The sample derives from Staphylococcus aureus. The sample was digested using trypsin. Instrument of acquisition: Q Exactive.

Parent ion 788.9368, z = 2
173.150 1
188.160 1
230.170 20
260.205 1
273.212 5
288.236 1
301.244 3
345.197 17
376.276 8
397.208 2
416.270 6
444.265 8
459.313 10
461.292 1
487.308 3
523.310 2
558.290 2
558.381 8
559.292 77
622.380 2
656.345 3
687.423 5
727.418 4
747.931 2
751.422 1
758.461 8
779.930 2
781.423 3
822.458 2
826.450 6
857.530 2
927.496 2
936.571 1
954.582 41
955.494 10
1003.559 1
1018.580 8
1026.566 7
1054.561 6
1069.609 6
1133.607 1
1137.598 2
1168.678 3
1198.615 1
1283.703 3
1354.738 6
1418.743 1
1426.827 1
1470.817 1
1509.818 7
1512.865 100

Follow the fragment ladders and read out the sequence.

For the precursor at m/z 788.9368 in charge state 2+, the neutral mass is 1575.859 Da.

y ions in order from the C-terminus, measured from water plus a proton (19.018):
y1 376.276: +357.258 = K(+229.16)
y2 523.310: +147.034 = M(+15.99)
y3 622.380: +99.070 = V
y4 751.422: +129.042 = E
y5 822.458: +71.036 = A
y7 1018.580: +196.122 = tentatively P + V, order unknown
y8 1133.607: +115.027 = D
Step from the last y ion to MH+: 443.26 = tentatively D + V, after taking off the terminal +229.16, order unknown

b ladder (N-terminus first), start = proton (1.007):
b1 345.197: +344.190 = D with the terminal +229.16
b2 444.265: +99.068 = V
b3 559.292: +115.027 = D
b4 656.345: +97.053 = P
b6 826.450: +170.105 = tentatively A + V, or G + L/I, order unknown
b7 955.494: +129.044 = E
b8 1054.561: +99.067 = V
Step from the final b ion to the whole peptide (MH+ - H2O): 504.29 = tentatively K(+229.16) + M(+15.99), order unknown

Between the cleavages of b 656.345 and y 822.458, by the precursor mass: 99.07 = V

The peptide assignment is (+229.16)-DVDPVAEVM(+15.99)K(+229.16), for which the calculated mass is 1575.858 Da.

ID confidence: almost certain
Peaks accounted for: y1 (376.276), y2 (523.310), y3 (622.380), y4 (751.422), y5 (822.458), y7 (1018.580), y8 (1133.607), b1 (345.197), b2 (444.265), b3 (559.292), b4 (656.345), b6 (826.450), b7 (955.494), b8 (1054.561), y2-CH4SO (459.313), y3-CH4SO (558.381), y4-CH4SO (687.423), y5-CH4SO (758.461), y6-CH4SO (857.530), y7-CH4SO (954.582), y8-CH4SO (1069.609), y9-CH4SO (1168.678), b9-CH4SO (1137.598), a2 (416.270), a7 (927.496), a8 (1026.566), precursor-H2O++ (779.930), internal-PVAE (397.208), whole tag (230.170)